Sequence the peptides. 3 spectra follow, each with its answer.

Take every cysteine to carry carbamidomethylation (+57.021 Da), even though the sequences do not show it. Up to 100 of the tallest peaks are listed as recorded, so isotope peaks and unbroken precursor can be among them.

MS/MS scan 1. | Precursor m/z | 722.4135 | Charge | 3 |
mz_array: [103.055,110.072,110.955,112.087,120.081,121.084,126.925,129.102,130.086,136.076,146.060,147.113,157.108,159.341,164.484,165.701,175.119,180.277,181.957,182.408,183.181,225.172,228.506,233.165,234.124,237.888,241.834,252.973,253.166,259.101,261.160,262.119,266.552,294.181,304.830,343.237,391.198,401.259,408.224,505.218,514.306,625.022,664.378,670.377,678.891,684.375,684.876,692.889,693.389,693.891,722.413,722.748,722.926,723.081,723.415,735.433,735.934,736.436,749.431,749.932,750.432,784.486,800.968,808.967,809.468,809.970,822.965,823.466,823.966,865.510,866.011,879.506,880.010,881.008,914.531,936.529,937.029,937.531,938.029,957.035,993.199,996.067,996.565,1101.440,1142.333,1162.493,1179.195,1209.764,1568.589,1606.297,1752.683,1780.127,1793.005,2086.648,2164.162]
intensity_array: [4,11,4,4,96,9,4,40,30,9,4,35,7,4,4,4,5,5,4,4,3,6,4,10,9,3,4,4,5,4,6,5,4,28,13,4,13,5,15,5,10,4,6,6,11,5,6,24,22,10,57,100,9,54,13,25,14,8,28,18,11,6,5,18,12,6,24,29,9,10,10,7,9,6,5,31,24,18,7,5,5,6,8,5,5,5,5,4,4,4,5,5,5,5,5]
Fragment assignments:
147.113 → y1+ +K
294.181 → y2+ +F
408.224 → y3+ +N
261.160 → y4++ +I
670.377 → y17+++
401.259 → b6++
514.306 → b8++ +PE
664.378 → b11++ +TAQ
692.889 → b12++ +G
749.431 → b13++ +I
822.965 → b14++ +F
879.506 → b15++ +I
936.529 → b16++ +N
129.102 → y1-H2O+
130.086 → y1-NH3+
391.198 → y3-NH3+
996.067 → y17-H2O++
253.166 → b2-NH3+
784.486 → b6-NH3+
684.375 → b12-NH3++
722.413 → prec+++
234.124 → int(NF-CO)
262.119 → int(NF)
112.087 → imm(R-NH3)
120.081 → imm(F)
136.076 → imm(Y)
121.084 → imm(F) isotope
684.876 → b12-NH3++ isotope
693.389 → b12++ isotope
693.891 → b12++ 2nd isotope
722.748 → prec+++ isotope
723.081 → prec+++ 2nd isotope
723.415 → prec+++ 3rd isotope
749.932 → b13++ isotope
750.432 → b13++ 2nd isotope
823.466 → b14++ isotope
823.966 → b14++ 2nd isotope
880.010 → b15++ isotope
937.029 → b16++ isotope
937.531 → b16++ 2nd isotope
938.029 → b16++ 3rd isotope
996.565 → y17-H2O++ isotope
Candidate: RLVYLRPETAQGIFINFK
Estimated probability: 99%
Close rivals: none close
Bonds covered: 10 of 17

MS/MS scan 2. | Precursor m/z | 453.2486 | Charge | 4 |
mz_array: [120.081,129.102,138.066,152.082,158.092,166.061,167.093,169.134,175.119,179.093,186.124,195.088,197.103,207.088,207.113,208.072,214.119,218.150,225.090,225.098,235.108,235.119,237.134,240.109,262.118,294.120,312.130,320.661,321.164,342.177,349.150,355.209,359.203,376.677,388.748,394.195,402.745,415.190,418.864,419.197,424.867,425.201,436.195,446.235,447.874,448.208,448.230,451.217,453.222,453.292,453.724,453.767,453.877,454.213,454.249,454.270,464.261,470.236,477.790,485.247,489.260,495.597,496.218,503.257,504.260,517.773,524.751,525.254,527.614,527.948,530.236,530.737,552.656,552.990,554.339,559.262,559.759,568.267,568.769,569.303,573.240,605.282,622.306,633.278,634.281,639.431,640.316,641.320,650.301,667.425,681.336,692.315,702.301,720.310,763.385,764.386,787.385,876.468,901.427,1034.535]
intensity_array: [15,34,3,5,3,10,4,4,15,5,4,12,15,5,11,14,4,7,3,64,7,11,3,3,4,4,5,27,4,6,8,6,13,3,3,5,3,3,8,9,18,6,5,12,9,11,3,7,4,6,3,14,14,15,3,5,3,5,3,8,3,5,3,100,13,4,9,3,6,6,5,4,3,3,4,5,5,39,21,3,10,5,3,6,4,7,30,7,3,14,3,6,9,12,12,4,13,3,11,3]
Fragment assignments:
569.303 → y5+
763.385 → y7+ +GH
876.468 → y8+ +I
489.260 → y9++ +T
1034.535 → y10+ +G
517.773 → y10++
129.102 → y1-H2O+
186.124 → y2-H2O+
764.386 → y7+ isotope
Candidate: SKPHVNIGTIGHIDHGK
Estimated probability: 90%
Close rivals: none close
Bonds covered: 5 of 16

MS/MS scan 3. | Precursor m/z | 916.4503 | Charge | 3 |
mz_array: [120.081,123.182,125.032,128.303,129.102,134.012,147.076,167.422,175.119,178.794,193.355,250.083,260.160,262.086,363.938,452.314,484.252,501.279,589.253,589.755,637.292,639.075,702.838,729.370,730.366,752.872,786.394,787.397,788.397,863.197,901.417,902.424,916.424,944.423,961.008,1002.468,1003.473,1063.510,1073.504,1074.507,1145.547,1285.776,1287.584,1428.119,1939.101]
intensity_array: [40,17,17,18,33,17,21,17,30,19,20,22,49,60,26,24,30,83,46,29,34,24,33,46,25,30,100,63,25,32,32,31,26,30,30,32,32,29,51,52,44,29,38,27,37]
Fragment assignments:
175.119 → y1+ +R
501.279 → y4+ +PQT
729.370 → y6+ +PM
786.394 → y7+ +G
901.417 → y8+ +D
1002.468 → y9+ +T
1073.504 → y10+ +A
262.086 → b2+ +NM(ox)
484.252 → y4-NH3+
787.397 → y7+ isotope
788.397 → y7+ 2nd isotope
902.424 → y8+ isotope
1003.473 → y9+ isotope
1074.507 → y10+ isotope
Candidate: NM(ox)ITGAAQMDGGILVVSATDGPMPQTR
Estimated probability: 85%
Close rivals: something else (confidence 15%)
Bonds covered: 8 of 26

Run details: Proteins were subjected to digestion with trypsin. Instrument used: Q Exactive.